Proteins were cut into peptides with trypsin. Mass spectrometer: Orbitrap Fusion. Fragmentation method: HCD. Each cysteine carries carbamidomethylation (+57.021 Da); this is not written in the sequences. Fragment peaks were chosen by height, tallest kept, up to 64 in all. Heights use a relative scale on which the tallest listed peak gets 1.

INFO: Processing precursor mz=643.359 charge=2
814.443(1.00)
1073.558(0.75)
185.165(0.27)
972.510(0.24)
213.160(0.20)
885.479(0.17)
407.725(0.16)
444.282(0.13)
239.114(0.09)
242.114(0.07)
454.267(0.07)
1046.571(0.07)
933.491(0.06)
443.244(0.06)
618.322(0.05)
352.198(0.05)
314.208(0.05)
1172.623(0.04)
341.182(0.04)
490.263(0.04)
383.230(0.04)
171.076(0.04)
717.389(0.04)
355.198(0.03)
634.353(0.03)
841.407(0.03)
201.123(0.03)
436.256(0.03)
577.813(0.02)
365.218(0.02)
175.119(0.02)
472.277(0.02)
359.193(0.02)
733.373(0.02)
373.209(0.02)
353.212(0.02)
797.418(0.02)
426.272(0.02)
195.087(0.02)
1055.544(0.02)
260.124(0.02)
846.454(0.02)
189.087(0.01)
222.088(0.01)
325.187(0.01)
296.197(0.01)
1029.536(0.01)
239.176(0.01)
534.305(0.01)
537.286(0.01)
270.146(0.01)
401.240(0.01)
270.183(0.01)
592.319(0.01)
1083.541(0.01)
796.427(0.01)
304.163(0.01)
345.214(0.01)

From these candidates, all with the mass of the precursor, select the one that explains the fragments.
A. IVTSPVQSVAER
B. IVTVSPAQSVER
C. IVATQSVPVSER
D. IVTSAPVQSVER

Answer D: IVTSAPVQSVER. Matching b and y ions: 11 for A, 10 for B, 7 for C and 17 for D.

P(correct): 99%
Ion assignments:
- TS-18 internal, 171.076
- y1, 175.119
- a2, 185.165
- TS internal, 189.087
- VT internal, 201.123
- b2, 213.160
- TSA-18 internal, 242.114
- TSA internal, 260.124
- b3-18, 296.197
- y2, 304.163
- b3, 314.208
- PVQ internal, 325.187
- SAPV internal, 355.198
- VTSA internal, 359.193
- b4-18, 383.230
- b4, 401.240
- y7^2, 407.725
- y8^2, 443.244
- a5, 444.282
- b5-18, 454.267
- b5, 472.277
- y4, 490.263
- y10^2, 537.286
- y11-18^2, 577.813
- y5, 618.322
- precursor-18^2, 634.353
- y6, 717.389
- y7-18, 796.427
- y7-17, 797.418
- y7, 814.443
- y8, 885.479
- y9, 972.510
- y10-18, 1055.544
- y10, 1073.558
- y11, 1172.623